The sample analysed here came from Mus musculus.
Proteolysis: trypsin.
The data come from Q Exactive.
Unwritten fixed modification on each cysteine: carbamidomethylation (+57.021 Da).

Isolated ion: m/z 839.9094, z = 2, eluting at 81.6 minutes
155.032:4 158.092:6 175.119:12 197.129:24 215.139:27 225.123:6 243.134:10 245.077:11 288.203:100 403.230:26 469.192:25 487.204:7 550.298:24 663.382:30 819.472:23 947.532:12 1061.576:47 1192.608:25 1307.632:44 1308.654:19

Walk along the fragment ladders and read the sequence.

Precursor (2+) at m/z 839.9094: neutral mass 1677.804 Da.

Stepping through the y ions from the C-terminus, beginning from water plus a proton (19.018):
y1 175.119: +156.101 = R
y2 288.203: +113.084 = L/I
y3 403.230: +115.027 = D
y4 550.298: +147.068 = F
y5 663.382: +113.084 = L/I
y? 819.472: +156.090 = a mass that would fit R, or G + V
y? 947.532: +128.060 = Q
y? 1061.576: +114.044 = N
y? 1192.608: +131.032 = M
y? 1307.632: +115.024 = D
Final y -> MH+: 371.18 = a gap that this step does not resolve

Stepping through the b ions from the N-terminus, beginning from a proton (1.007):
b2 243.134: +242.127 = a mass that would fit E + L/I, or K + N
b4 487.204: +244.070 = a mass that would fit D + E, or M(+15.99) + P

Joining the ladders at b 243.134 and y 1307.632: 129.05 = E

Result: [242.127]EDMNQ[156.090]LFDLR, incomplete where a mass is shown. Any L could be I.

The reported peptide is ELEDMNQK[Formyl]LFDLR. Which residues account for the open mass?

- EL: calculated 242.127, observed 242.127
- K[Formyl]: calculated 156.090, observed 156.090
The whole peptide comes to 1677.803 Da, against 1677.804 measured.

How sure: 90%
Assigned peaks: 175.119: y1 | 288.203: y2 | 403.230: y3 | 550.298: y4 | 663.382: y5 | 819.472: y6 | 947.532: y7 | 1061.576: y8 | 1192.608: y9 | 1307.632: y10 | 243.134: b2 | 487.204: b4 | 158.092: y1-NH3 | 225.123: b2-H2O | 469.192: b4-H2O | 215.139: a2 | 245.077: internal ED